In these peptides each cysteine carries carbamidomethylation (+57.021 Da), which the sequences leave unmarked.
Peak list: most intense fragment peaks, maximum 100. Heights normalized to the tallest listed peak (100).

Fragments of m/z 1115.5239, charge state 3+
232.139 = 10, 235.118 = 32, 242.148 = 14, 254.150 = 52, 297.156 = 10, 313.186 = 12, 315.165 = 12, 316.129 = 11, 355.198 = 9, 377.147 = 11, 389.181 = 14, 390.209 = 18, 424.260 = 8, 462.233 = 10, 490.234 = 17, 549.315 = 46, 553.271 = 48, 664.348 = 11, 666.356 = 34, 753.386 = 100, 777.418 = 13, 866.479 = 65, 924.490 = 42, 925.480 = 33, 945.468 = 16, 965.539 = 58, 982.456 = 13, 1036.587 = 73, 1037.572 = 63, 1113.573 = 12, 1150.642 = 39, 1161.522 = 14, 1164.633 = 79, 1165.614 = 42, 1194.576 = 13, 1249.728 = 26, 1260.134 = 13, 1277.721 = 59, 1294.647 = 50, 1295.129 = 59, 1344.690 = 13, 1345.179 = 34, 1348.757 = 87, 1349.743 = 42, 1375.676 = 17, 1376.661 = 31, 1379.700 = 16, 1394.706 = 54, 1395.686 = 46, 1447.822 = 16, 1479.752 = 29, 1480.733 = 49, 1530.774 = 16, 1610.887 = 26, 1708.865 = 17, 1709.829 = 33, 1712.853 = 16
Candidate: M(+15.99)TQIM(+15.99)FETFNCPAMYVAIQAVLSLYASGR (low); alternatively M(+15.99)TQIMFETFNCPAM(+15.99)YVAIQAVLSLYASGR (very low)
Fragment matches, assuming the first: 232.139: y2, 390.209: y4, 553.271: y5, 666.356: y6, 753.386: y7, 866.479: y8, 965.539: y9, 1036.587: y10, 1164.633: y11, 1277.721: y12, 1348.757: y13, 1447.822: y14, 1610.887: y15, 377.147: b3, 490.234: b4, 313.186: AIQ internal

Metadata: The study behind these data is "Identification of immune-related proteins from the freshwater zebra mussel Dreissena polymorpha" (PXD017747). Source organism: Dreissena polymorpha. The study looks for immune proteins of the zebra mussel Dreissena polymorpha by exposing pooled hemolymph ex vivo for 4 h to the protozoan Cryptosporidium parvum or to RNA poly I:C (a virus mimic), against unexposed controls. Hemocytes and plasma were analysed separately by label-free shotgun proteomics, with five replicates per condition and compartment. The digest was prepared with trypsin. Acquired on Q Exactive HF.